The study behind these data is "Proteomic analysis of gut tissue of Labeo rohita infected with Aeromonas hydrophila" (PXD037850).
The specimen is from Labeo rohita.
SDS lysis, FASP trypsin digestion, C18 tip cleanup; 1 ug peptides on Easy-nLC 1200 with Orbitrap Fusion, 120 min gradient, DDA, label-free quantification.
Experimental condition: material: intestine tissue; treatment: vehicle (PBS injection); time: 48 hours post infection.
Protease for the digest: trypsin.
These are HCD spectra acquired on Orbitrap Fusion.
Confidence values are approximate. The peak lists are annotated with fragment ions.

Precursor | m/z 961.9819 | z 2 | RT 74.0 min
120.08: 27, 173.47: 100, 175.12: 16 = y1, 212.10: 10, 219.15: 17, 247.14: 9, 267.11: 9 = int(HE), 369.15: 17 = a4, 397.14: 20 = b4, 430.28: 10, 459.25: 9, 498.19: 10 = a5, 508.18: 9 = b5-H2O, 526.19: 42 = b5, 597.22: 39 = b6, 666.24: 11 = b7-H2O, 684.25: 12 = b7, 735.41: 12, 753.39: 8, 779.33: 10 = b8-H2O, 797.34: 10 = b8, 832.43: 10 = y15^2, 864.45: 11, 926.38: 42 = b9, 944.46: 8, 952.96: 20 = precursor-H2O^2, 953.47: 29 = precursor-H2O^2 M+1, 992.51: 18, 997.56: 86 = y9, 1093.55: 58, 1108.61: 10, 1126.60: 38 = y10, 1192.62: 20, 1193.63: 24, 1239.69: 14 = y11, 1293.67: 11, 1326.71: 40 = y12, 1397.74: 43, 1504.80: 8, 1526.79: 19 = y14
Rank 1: GSDHEASLEPAELAELVR (0.90)
Mods: none; Matched intensity: 55%; Bond coverage: 8 of 17; Protein's organism: Labeo rohita; Neutral mass: 1921.949 Da